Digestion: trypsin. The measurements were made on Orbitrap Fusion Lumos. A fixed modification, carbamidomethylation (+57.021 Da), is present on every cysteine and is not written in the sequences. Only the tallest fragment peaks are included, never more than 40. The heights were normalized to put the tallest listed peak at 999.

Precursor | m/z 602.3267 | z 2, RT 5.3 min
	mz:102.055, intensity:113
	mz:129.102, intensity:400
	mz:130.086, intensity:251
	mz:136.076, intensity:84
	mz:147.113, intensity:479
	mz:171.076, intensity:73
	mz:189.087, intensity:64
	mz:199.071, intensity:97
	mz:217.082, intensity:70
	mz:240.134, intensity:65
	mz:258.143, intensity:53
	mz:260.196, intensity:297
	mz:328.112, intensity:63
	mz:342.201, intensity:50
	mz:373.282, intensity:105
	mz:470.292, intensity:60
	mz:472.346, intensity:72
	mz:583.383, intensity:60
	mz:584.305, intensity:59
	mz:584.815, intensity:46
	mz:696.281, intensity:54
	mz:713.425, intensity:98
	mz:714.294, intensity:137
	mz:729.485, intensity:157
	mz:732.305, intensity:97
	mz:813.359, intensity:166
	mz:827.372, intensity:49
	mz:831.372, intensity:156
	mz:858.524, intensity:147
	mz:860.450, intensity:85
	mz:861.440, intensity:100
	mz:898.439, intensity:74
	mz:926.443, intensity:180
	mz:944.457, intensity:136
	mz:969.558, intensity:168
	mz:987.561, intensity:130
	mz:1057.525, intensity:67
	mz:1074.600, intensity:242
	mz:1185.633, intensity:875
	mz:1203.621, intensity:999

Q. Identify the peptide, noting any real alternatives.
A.
1. ESEEKEVLLK, 99%

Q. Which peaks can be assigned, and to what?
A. 147.113 -> y1, 260.196 -> y2, 373.282 -> y3, 472.346 -> y4, 729.485 -> y6, 858.524 -> y7, 987.561 -> y8, 1074.600 -> y9, 217.082 -> b2, 732.305 -> b6, 831.372 -> b7, 944.457 -> b8, 1057.525 -> b9, 129.102 -> y1-H2O, 130.086 -> y1-NH3, 583.383 -> y5-H2O, 969.558 -> y8-H2O, 199.071 -> b2-H2O, 328.112 -> b3-H2O, 714.294 -> b6-H2O, 813.359 -> b7-H2O, 926.443 -> b8-H2O, 102.055 -> a1, 189.087 -> a2, 240.134 -> int. EK-H2O, 258.143 -> int. EK, 342.201 -> int. EVL

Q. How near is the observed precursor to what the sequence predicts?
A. That is an error of -0.5 ppm, since the calculated m/z is 602.3270.

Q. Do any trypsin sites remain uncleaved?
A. After K5; 1 in total.

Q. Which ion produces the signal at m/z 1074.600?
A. That's y9 at m/z 1074.600, in other words the last 9 residues (SEEKEVLLK), charge 1+.